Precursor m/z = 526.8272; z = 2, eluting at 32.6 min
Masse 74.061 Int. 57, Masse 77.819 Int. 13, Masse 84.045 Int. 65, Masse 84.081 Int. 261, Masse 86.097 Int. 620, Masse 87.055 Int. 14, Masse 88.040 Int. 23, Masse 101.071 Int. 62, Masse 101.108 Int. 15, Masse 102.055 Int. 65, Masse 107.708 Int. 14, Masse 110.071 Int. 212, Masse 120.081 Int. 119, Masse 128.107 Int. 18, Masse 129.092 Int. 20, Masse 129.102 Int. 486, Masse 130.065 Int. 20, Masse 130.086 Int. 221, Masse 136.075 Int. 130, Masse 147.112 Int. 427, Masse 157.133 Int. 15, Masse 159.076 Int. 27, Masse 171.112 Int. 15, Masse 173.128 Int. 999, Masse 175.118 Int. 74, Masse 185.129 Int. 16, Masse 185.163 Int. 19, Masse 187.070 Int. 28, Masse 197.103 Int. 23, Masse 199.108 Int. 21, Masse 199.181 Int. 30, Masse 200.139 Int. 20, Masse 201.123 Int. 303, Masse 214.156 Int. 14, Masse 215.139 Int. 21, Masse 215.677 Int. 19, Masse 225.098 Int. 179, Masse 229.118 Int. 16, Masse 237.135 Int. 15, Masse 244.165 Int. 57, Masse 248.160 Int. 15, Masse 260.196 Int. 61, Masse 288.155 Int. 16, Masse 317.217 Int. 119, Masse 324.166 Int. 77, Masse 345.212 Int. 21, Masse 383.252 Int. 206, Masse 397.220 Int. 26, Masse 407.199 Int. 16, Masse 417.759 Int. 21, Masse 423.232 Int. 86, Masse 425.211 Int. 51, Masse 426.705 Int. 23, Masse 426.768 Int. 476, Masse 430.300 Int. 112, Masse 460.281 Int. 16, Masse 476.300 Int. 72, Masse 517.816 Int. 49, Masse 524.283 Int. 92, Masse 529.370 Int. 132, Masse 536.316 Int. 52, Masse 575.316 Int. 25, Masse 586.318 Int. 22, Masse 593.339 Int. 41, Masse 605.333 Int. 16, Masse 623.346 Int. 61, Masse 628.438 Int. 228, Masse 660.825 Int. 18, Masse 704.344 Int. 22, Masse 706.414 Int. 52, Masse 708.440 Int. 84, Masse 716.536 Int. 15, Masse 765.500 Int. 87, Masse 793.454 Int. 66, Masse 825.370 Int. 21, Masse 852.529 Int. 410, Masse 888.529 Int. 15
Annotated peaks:
y1 +K 147.112
y2 +L 260.196
y3 +G 317.217
y4 +I 430.300
y5 +V 529.370
y6 +V 628.438
y7 +H 765.500
y7++ 383.252
y8 +S 852.529
y8++ 426.768
y9++ +V 476.300
b2 +TV 201.123
b3 +S 288.155
b4 +H 425.211
b5 +V 524.283
b6 +V 623.346
b8 +IG 793.454
y1-H2O 129.102
y1-NH3 130.086
y8-H2O++ 417.759
b4-H2O 407.199
b6-H2O 605.333
b9-H2O 888.529
a1 74.061
a2 173.128
a4 397.220
prec-H2O++ 517.816
internal IG 171.112
internal SH-CO 197.103
internal SH 225.098
internal HV 237.135
internal VSH 324.166
internal VSHV 423.232
imm. K-NH3 84.081
imm. L/I 86.097
imm. K 101.108
imm. H 110.071
ID: TVSHVVIGLK
P(correct): 0.99
Modified residues: none; Calculated monoisotopic mass: 1051.6390 Da; Intensity explained: 82%; Bond coverage: 9 of 9; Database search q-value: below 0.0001; Protein match: RuvB-like helicase (A0A7M7QZV2); Location: 153-162; Species: Nasonia vitripennis; Neutral mass: 1051.640 Da; Order not shown by the fragments: none

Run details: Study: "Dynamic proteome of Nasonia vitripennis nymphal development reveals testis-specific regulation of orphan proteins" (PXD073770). Origin (species): Nasonia vitripennis. Digestion was done with trypsin. Measured on Q Exactive HF.